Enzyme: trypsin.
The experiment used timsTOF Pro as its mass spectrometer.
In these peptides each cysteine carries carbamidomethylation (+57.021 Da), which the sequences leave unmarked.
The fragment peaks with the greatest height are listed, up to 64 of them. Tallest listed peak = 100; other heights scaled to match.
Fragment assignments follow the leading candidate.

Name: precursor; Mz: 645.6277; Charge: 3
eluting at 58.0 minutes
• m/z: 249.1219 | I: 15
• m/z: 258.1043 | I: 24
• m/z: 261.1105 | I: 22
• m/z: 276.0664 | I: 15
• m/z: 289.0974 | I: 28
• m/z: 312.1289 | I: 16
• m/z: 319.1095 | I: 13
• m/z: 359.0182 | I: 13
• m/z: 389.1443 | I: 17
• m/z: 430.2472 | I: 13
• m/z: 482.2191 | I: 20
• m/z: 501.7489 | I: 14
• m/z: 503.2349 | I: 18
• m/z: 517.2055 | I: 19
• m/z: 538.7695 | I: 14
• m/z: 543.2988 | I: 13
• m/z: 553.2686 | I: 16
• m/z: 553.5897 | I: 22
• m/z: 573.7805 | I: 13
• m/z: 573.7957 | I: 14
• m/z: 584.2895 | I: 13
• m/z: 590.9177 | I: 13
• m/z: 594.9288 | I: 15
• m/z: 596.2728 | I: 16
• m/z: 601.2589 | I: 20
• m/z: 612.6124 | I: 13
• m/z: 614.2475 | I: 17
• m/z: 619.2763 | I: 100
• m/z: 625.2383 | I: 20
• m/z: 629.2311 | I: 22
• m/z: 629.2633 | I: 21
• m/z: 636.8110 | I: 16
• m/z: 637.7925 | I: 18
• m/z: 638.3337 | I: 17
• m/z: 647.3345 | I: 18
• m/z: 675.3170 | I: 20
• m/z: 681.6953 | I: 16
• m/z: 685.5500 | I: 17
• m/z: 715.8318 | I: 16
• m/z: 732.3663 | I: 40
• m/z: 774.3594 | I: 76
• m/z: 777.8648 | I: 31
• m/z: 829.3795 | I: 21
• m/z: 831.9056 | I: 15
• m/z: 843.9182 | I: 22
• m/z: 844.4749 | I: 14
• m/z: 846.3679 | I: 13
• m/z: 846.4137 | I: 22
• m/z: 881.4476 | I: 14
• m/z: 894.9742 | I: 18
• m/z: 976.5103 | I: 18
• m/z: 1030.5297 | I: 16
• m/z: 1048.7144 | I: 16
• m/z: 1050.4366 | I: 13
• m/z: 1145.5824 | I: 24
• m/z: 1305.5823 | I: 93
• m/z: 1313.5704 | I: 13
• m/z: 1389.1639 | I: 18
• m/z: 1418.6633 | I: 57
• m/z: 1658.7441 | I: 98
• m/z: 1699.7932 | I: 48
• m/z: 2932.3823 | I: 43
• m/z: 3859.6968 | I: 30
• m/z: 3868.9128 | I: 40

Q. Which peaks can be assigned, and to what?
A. [(482.2191, "y3"), (619.2763, "y4"), (732.3663, "y5"), (846.4137, "y6"), (1030.5297, "y8"), (1305.5823, "y10"), (1418.6633, "y11"), (774.3594, "y12²⁺"), (517.2055, "b4"), (829.3795, "y6-NH3"), (1658.7441, "y13-NH3")]

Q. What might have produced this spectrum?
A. {"VCQELCDALNIHCFR": 0.99}

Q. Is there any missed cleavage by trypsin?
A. None were missed.

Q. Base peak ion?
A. m/z: 619.2763 | Ion: y4 | Description: the last 4 residues (HCFR), charge 1+

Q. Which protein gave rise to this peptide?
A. diacylglycerol cholinephosphotransferase (IZO911_LOCUS5361, A0A813QSY8, Adineta steineri), residues 1193 to 1207; number of other genes with the same peptide: 8.

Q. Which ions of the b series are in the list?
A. b4.